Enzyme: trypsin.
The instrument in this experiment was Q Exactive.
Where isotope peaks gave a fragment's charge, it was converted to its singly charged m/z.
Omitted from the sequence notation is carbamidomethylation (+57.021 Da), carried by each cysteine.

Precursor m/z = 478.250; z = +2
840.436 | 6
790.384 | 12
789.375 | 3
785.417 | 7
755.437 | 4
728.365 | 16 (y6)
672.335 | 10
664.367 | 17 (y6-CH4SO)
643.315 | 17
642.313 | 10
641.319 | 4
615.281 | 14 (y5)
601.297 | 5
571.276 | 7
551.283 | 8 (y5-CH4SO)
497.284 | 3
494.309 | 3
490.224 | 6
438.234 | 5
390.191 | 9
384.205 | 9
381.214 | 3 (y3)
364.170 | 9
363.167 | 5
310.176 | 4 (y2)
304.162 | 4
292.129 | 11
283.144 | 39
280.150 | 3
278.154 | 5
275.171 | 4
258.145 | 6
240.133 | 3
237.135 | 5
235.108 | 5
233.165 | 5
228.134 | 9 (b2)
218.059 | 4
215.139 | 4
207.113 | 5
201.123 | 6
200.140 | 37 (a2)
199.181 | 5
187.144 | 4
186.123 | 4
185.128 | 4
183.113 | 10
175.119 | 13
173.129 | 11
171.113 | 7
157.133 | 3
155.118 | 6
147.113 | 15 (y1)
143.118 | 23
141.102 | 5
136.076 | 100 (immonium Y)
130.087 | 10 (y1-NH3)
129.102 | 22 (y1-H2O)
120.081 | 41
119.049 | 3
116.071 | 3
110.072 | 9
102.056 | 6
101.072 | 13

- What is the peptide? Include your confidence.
  NLLSM[Oxidation]AYK - 0.99

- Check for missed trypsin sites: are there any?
  The peptide contains none.

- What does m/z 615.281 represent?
  m/z 615.281 is y5: the last 5 residues (SMAYK), charge 1+.

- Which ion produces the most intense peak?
  m/z 136.076 corresponds to immonium Y, i.e. the immonium ion of tyrosine.